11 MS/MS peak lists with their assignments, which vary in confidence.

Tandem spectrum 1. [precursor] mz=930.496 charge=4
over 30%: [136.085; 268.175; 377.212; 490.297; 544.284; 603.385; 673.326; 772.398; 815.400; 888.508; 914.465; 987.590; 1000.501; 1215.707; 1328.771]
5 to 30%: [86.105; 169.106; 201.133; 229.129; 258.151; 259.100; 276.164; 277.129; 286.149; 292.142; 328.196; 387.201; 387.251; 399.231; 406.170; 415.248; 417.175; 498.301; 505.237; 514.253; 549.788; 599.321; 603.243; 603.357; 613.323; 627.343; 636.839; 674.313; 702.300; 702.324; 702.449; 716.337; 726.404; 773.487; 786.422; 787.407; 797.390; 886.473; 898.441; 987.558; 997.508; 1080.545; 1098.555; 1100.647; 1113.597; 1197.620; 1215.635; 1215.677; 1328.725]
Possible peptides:
1. VTGEEWLVTTVGAYLPAVFEEVLDLVDAVILTEK, 90%
PTMs: none
Share of listed intensity explained: 32%
Cleavages seen: 11 of 33
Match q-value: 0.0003
Protein match: Major vault protein (MVP, Q14764)
Location: 191-224
Neutral mass: 3717.955 Da
Annotated peaks:
ion	m/z
a6	674.313
b6	702.300
y6	702.449
y7	773.487
b7-H2O	797.390
b7	815.400
a8	886.473
y8	888.508
b8	914.465
y9	987.558
b9-H2O	997.508
b10-H2O	1098.555
y10	1100.647
b11-H2O	1197.620
b11	1215.635
y11	1215.677
y12	1328.771

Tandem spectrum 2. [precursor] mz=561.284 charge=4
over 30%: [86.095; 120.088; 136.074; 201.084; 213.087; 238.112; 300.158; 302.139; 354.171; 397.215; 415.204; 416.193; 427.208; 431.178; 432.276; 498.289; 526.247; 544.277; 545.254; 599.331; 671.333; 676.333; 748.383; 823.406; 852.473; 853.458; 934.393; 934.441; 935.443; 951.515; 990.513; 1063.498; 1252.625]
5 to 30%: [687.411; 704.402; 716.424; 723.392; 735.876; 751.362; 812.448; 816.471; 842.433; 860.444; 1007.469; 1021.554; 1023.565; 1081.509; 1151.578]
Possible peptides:
1. DPGAAAGLSLHPTYFNLAEAAR, 40%
2. ETAIELGYLTAEQFDEWVK, 20%
3. something unlisted, 40%
The evidence is split between these peptides.
Neutral mass: 2241.107 Da
Annotated peaks (best match):
ion	m/z
imm. L/I	86.095
imm. Y	136.074
b2	213.087
b12++	544.277
b14++	676.333
b10	853.458
y18++	951.515
b11	990.513
y11	1252.625

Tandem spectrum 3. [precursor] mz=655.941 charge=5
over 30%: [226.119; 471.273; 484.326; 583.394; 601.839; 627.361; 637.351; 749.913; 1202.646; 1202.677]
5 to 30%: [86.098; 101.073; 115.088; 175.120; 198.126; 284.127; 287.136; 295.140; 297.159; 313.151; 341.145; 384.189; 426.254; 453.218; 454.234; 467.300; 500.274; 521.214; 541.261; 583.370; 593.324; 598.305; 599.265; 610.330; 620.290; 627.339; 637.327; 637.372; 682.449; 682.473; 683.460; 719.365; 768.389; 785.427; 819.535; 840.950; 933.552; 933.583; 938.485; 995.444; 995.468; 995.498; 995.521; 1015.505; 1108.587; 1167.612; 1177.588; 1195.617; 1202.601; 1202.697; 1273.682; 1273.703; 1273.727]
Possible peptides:
1. RVASGPSPGEGISPQSAQAPQAPGDNHVVPVLR, 90%
PTMs: none
Share of listed intensity explained: 71%
Cleavages seen: 15 of 32
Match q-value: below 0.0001
Protein match: Major vault protein (MVP, Q14764)
Location: 861-893
Neutral mass: 3274.669 Da
Annotated peaks:
ion	m/z
imm. L/I	86.098
imm. Q	101.073
y1	175.120
int PQ-CO	198.126
int PQ	226.119
int PGE	284.127
int QSA	287.136
int SPQ-H2O	295.140
int QAP	297.159
int SPQ	313.151
int PGEG	341.145
int PQSA	384.189
b5-NH3	454.234
y4-NH3	467.300
b5	471.273
y4	484.326
y14+++	500.274
int PGDNH	521.214
int PGEGIS	541.261
y5	583.394
y11-NH3++	593.324
b13++	598.305
y11++	601.839
y12++	637.351
y6	682.449
y14++	749.913
y15++	785.427
y7	819.535
y16-NH3++	840.950
y8	933.552
b10	938.485
b11	995.498
b12	1108.587
a13	1167.612
b13-H2O	1177.588
b13	1195.617
y11	1202.677
y12	1273.703

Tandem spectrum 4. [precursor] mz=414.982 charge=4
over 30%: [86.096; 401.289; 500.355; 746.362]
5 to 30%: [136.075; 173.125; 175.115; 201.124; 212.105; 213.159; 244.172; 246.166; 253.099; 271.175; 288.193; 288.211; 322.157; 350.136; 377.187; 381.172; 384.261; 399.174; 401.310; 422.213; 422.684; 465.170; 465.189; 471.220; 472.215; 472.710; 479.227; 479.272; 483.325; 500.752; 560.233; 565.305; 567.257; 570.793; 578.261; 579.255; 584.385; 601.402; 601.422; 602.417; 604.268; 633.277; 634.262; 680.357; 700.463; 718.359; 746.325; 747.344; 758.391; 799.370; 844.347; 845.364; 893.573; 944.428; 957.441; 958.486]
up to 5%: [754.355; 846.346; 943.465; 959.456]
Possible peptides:
1. IPDHDPAPNVTVLLR, 90%
PTMs: none
Share of listed intensity explained: 37%
Cleavages seen: 5 of 14
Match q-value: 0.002
Protein match: Ribosome-binding protein 1 (RRBP1, Q9P2E9)
Location: 83-97
Neutral mass: 1655.899 Da
Annotated peaks:
ion	m/z
imm. L/I	86.096
y2-NH3	271.175
y3-NH3	384.261
y3	401.289
int PDHD	465.170
b9++	479.227
y4-NH3	483.325
y4	500.355
b5	578.261
y5-NH3	584.385
y5	601.402
y6	700.463
y8-H2O	893.573
b9	957.441

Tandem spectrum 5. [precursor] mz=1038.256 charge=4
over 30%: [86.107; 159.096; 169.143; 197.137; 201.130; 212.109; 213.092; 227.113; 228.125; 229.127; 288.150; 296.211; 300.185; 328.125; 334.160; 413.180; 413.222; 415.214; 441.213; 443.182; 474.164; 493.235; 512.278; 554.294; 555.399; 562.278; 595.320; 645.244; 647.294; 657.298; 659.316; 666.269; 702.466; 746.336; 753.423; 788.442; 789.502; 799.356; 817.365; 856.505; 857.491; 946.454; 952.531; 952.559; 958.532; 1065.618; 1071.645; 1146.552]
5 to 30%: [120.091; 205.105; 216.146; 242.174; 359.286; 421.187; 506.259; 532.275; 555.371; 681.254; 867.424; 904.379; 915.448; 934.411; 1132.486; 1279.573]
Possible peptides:
1. DIWFGTPEGEFVSMGVISDGNSYGVPDDLLYSFPVVIK, 60%
2. something unlisted, 40%
Neutral mass: 4148.995 Da
Annotated peaks:
ion	m/z
y5	555.399
b4	562.278
y6	702.466
y13++	753.423
y7	789.502
b8	946.454
y8	952.559
y9	1065.618
b10	1132.486
b11	1279.573

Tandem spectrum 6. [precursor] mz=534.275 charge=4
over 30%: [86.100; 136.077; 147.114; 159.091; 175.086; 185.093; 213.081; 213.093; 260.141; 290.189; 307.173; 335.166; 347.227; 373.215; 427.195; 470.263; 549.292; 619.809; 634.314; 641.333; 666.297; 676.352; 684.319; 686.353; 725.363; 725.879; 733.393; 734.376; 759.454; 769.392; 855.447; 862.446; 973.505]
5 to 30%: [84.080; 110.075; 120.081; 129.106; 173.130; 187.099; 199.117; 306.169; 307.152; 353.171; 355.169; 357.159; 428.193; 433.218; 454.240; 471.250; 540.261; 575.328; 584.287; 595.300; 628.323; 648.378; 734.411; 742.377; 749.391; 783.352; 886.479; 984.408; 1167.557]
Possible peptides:
1. DPPTWSVLAGHSHTVSDSIK, 90%
PTMs: none
Share of listed intensity explained: 37%
Cleavages seen: 13 of 19
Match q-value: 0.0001
Protein match: Talin-2 (TLN2, Q9Y4G6)
Location: 1628-1647
Neutral mass: 2133.071 Da
Annotated peaks:
ion	m/z
imm. K-NH3	84.080
y1	147.114
imm. W	159.091
a2	185.093
y3	347.227
y5	549.292
y11++	584.287
y12++	619.809
y18+++	641.333
b6-H2O	666.297
y13++	676.352
b13-H2O++	684.319
y14++	725.879
y7	749.391
y15++	769.392
b7	783.352
y16++	862.446
y8	886.479
y9	973.505
y11	1167.557

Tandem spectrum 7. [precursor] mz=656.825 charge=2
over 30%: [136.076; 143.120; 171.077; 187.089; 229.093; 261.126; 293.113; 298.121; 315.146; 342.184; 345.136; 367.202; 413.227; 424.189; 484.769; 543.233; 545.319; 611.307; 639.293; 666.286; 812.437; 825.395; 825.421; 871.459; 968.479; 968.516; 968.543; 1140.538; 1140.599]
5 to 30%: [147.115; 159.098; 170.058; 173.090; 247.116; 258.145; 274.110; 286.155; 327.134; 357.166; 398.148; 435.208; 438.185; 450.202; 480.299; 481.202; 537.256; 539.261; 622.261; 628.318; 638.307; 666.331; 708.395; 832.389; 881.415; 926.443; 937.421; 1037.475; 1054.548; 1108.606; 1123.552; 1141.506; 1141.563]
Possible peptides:
1. ATGDPYYLEVGK, 99%
PTMs: none
Share of listed intensity explained: 22%
Cleavages seen: 7 of 11
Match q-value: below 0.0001
Protein match: ER degradation-enhancing alpha-mannosidase-like protein 3 (EDEM3, Q9BZQ6)
Location: 416-427
Neutral mass: 1311.635 Da
Annotated peaks:
ion	m/z
imm. Y	136.076
y1	147.115
b2	173.090
b4-H2O	327.134
b4	345.136
b5-H2O	424.189
y5	545.319
y6	708.395
y7	871.459
b8	881.415
y8	968.516
y10-NH3	1123.552
y10	1140.538

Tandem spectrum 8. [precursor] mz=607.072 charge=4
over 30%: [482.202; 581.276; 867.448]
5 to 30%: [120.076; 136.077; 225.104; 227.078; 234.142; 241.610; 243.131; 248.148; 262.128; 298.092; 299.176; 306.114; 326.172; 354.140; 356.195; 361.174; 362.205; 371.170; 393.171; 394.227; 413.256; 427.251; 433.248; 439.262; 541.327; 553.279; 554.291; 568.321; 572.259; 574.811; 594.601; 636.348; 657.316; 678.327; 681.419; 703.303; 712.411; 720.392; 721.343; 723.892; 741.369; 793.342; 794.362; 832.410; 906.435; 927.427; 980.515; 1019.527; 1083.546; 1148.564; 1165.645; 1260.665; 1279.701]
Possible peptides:
1. HSEQVPDILQLNAIFNMLNTK, 99%
PTMs: none
Share of listed intensity explained: 43%
Cleavages seen: 11 of 20
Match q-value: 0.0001
Protein match: Caspase-1 (CASP1, P29466)
Location: 248-268
Neutral mass: 2424.259 Da
Annotated peaks:
ion	m/z
int PDI	326.172
b3	354.140
int QLN	356.195
y3	362.205
b4	482.202
a5	553.279
b5	581.276
b6	678.327
b7	793.342
y7	867.448
b8	906.435
y8	980.515
b9	1019.527
y10-NH3	1148.564
b11	1260.665

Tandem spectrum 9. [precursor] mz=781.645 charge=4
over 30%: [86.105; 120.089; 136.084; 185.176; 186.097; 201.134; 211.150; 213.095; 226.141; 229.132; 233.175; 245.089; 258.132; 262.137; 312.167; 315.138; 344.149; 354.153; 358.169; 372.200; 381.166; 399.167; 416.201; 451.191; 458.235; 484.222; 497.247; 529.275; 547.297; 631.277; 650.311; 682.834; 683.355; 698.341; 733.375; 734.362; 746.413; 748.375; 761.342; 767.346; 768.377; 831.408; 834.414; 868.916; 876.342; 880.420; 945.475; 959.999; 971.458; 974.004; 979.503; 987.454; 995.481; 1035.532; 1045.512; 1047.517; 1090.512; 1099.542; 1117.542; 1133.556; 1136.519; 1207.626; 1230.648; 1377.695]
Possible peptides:
1. ANFTLPDVGDFLDEVLFIELQREEADK, 90%
PTMs: none
Share of listed intensity explained: 18%
Cleavages seen: 7 of 26
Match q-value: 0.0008
Protein match: Heterogeneous nuclear ribonucleoprotein U-like protein 1 (HNRNPUL1, Q9BUJ2)
Location: 563-589
Neutral mass: 3122.551 Da
Annotated peaks:
ion	m/z
y2	262.137
b4-H2O	416.201
b5-H2O	529.275
b5	547.297
y16++	974.004
y9-H2O	1099.542
y9	1117.542
y19++	1133.556
y10	1230.648
y11	1377.695

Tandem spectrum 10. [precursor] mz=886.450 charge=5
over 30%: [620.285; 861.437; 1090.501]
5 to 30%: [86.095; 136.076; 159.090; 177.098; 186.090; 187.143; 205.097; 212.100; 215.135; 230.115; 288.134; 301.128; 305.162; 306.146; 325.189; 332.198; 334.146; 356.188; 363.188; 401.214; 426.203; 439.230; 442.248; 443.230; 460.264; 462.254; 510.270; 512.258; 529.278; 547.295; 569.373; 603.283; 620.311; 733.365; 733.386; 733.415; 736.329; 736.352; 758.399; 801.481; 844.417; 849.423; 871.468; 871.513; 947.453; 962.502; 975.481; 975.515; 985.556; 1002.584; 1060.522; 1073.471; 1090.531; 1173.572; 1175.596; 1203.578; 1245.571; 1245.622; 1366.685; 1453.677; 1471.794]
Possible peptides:
1. GFTQLQTLILPQHVNC[+57.0215]PGGINAWNTITSYIDNQIC[+57.0215]QGQK, 90%
PTMs: carbamidomethylation on C16 and carbamidomethylation on C35
Share of listed intensity explained: 54%
Cleavages seen: 12 of 38
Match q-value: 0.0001
Protein match: All-trans retinoic acid-induced differentiation factor (ATRAID, Q6UW56)
Location: 115-153
Neutral mass: 4427.214 Da
Annotated peaks:
ion	m/z
imm. L/I	86.095
imm. Y	136.076
imm. W	159.090
int NA	186.090
b2	205.097
int TQ	230.115
b3-H2O	288.134
b3	306.146
int PGGI	325.189
y3	332.198
int PGGIN	439.230
y4-NH3	443.230
int PGGINA	510.270
b5-H2O	529.278
b5	547.295
y5	620.285
y6	733.365
b7-H2O	758.399
y7-NH3	844.417
y7	861.437
b8-H2O	871.468
y8	975.481
b9-NH3	985.556
b9	1002.584
y9-NH3	1073.471
y9	1090.501
y10	1203.578
y12	1453.677

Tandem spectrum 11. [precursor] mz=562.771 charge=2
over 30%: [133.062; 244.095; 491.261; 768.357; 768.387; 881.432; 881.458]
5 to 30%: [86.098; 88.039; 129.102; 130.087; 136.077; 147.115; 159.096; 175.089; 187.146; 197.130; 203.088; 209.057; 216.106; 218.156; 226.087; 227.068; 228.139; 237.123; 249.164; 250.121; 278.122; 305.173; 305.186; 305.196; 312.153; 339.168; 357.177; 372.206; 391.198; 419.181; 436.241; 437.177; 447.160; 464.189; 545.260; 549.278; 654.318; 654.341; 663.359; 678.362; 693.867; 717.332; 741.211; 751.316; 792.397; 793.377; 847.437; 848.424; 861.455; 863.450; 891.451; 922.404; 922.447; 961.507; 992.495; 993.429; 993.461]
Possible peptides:
1. DQLNYWSAK, 99%
PTMs: none
Share of listed intensity explained: 42%
Cleavages seen: 6 of 8
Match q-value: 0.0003
Protein match: [F-actin]-monooxygenase MICAL1 (MICAL1, Q8TDZ2)
Location: 53-61
Neutral mass: 1123.527 Da
Annotated peaks:
ion	m/z
imm. L/I	86.098
a1	88.039
y1-H2O	129.102
y1-NH3	130.087
imm. Y	136.077
y1	147.115
b2-H2O	226.087
b2-NH3	227.068
b2	244.095
y3	305.186
b3-H2O	339.168
b3	357.177
int LNY	391.198
y4	491.261
y5	654.318
y6	768.357
y7-H2O	863.450
y7	881.458
y8-NH3	992.495

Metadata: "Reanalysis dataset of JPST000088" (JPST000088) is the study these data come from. The biological source of the sample is Homo sapiens. Human dermal fibroblast proteome digested, analysed without prefractionation on a two-meter-long monolithic silica C18 capillary column coupled to a TripleTOF 5600; searched with ProteinPilot, X!Tandem and Comet at 1% FDR. Digestion of the proteins employed trypsin. The experiment used TripleTOF 5600 as its mass spectrometer.